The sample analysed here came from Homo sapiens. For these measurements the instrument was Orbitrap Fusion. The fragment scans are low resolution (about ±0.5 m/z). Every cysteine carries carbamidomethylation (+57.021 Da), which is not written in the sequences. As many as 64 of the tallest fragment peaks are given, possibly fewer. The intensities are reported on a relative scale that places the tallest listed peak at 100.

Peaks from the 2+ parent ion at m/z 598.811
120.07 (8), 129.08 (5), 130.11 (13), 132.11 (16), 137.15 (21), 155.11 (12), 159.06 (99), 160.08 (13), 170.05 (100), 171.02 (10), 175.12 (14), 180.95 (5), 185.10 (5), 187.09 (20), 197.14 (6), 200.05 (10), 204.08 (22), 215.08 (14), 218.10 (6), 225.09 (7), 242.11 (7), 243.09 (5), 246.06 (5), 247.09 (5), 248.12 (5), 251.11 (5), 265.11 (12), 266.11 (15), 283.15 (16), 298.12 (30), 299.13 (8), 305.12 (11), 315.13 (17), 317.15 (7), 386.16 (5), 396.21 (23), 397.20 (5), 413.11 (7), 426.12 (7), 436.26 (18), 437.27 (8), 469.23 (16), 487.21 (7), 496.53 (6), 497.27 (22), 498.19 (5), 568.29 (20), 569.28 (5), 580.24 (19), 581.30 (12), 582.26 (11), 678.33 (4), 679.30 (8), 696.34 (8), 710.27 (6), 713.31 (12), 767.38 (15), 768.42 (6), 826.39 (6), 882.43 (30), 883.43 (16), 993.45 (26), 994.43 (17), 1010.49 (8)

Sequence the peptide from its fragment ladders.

Precursor m/z 598.811 at 2+ works out to 1195.607 Da neutral mass.

y ions, from the C-terminus, starting at water plus a proton (19.018):
y 155.11: +136.09 = an unresolved gap
y 283.15: +128.04 = K/Q
y 396.21: +113.06 = L/I
y 497.27: +101.06 = T
y 568.29: +71.02 = A
y 696.34: +128.05 = K/Q
y 767.38: +71.04 = A
y 882.43: +115.05 = D
y 1010.49: +128.06 = K/Q
Interval from the last y ion to the full peptide (MH+): 186.12 = W

Partial sequence: W(K/Q)DA(K/Q)ATL(K/Q)[gap 136.09]. L stands for leucine or isoleucine, which have the same mass.

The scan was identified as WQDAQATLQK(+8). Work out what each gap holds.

136.09 Da is K(+8), whose residues add up to 136.109.
Peptide mass: 1195.608 Da (calculated).

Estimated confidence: confident, 99%
Peaks accounted for:
y1-H2O: 137.15
y1: 155.11
y2-H2O: 265.11
y2-NH3: 266.11
y2: 283.15
b2-NH3: 298.12
b2: 315.13
y3: 396.21
y3+i: 397.20
b3-NH3: 413.11
y4: 497.27
y4+i: 498.19
y5: 568.29
y5+i: 569.28
y6-H2O: 678.33
y6-NH3: 679.30
y6: 696.34
y7: 767.38
y7+i: 768.42
y8: 882.43
y8+i: 883.43
y9-NH3: 993.45
y9-NH3+i: 994.43
y9: 1010.49